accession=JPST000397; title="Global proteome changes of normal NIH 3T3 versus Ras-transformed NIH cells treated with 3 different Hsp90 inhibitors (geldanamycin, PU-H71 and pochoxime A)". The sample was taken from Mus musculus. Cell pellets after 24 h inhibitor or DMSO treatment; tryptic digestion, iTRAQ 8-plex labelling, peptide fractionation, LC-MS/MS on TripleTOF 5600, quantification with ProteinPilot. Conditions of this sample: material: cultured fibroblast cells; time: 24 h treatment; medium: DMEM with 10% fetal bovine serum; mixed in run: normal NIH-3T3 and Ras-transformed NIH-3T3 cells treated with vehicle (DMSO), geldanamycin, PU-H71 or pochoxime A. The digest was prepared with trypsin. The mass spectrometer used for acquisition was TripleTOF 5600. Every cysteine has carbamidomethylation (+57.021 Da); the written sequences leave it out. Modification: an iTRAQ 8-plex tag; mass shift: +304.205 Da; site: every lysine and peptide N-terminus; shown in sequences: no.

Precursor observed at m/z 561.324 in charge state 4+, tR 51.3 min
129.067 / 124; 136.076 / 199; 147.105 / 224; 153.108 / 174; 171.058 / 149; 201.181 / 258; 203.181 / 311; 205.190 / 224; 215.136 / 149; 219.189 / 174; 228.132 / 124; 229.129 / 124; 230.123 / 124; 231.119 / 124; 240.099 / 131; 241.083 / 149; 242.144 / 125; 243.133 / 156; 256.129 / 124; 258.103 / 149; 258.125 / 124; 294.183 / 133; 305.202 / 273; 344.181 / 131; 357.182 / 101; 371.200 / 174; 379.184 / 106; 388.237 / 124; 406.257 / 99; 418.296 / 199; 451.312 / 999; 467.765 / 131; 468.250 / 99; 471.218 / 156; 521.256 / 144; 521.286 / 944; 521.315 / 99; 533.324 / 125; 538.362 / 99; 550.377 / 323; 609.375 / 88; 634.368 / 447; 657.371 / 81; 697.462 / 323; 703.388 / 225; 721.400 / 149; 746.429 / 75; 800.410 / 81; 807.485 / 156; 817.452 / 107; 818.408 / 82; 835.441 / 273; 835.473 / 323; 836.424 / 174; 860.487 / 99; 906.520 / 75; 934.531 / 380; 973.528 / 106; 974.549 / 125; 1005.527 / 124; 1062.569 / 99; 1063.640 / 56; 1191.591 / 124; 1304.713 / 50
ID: TDLSNVQELLQFVK [0.99]
Molecular formula: C87[13C]14H168N24[15N]2O30
Intensity explained: 40%
Cleavages seen: 11 of 13
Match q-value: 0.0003
Protein match: Protein O-glucosyltransferase 1 (Poglut1, Q8BYB9)
Protein positions: 316-329
Organism: Mus musculus
Order not shown by the fragments: E8-L9, L10-Q11
Peak assignments: b1 = 406.257, y1 = 451.312, internal NVQE = 471.218, b2 = 521.286, y2 = 550.377, b3 = 634.368, y3 = 697.462, b4-H2O = 703.388, b4 = 721.400, b5-H2O = 817.452, b5-NH3 = 818.408, b5 = 835.441, a6 = 906.520, b6 = 934.531, b7 = 1062.569, b9 = 1304.713